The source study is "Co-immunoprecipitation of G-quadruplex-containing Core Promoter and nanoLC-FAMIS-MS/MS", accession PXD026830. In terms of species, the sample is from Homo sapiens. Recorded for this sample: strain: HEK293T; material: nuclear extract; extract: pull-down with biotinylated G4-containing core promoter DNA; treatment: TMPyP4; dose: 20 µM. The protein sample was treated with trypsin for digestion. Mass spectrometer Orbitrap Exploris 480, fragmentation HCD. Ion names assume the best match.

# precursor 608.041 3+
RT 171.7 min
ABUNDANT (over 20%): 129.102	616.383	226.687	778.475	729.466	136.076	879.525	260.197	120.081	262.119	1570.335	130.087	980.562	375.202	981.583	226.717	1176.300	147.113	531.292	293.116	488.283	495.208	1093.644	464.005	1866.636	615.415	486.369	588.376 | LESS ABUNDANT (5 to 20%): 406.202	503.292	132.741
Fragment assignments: {"y1": 147.113, "y2": 260.197, "y4": 486.369, "y5": 615.415, "y6": 778.475, "y7": 879.525, "y8": 980.562, "y9": 1093.644, "b4": 503.292, "b5": 616.383, "b6": 729.466, "y1-H2O": 129.102, "y1-NH3": 130.087, "int FN": 262.119, "int YE": 293.116, "int FNI": 375.202, "int TTYE": 495.208, "F immonium": 120.081, "Y immonium": 136.076}
Proposed sequence: LKFNILLTTYEILLK
ID confidence: 99%
Molecular formula: C89H148N18O22; Cleavages seen: 10 of 14; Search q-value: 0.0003; From protein: Chromodomain-helicase-DNA-binding protein 1 (CHD1, O14646); Residues: 584-598; Species: Homo sapiens; Observed mass: 1821.101 Da